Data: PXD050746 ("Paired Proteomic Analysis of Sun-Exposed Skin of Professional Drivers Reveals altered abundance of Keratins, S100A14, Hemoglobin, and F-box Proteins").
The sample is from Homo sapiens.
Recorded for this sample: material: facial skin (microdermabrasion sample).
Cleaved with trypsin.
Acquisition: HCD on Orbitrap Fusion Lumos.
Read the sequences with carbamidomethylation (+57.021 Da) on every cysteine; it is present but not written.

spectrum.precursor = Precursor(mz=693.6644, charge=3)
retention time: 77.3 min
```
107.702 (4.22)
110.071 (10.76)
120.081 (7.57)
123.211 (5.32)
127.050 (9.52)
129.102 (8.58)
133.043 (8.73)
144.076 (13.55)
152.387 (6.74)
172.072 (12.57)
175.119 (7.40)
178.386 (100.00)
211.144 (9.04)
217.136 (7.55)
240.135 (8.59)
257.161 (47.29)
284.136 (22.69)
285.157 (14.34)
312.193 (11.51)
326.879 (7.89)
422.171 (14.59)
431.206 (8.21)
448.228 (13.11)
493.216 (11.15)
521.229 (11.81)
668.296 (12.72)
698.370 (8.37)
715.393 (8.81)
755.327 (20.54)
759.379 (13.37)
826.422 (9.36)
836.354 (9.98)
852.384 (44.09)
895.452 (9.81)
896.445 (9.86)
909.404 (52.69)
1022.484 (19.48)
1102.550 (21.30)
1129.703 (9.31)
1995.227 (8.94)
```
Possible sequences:
1. TPLLGTDQCALGPSFWCR, probability 99%
Monoisotopic mass: 2077.9714 Da; Precursor mass error: +0.0 ppm; Bonds covered: 10 of 17; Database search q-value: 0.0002; From protein: Proactivator polypeptide-like 1 (PSAPL1, Q6NUJ1); Residues: 474-491; Species: Homo sapiens; Observed mass: 2077.971 Da
Fragment ions:
* 120.081 = immonium F
* 133.043 = immonium C(cam)
* 175.119 = y1
* 312.193 = b3
* 521.229 = y3
* 668.296 = y4
* 698.370 = b7
* 755.327 = y5
* 826.422 = b8
* 852.384 = y6
* 909.404 = y7
* 1022.484 = y8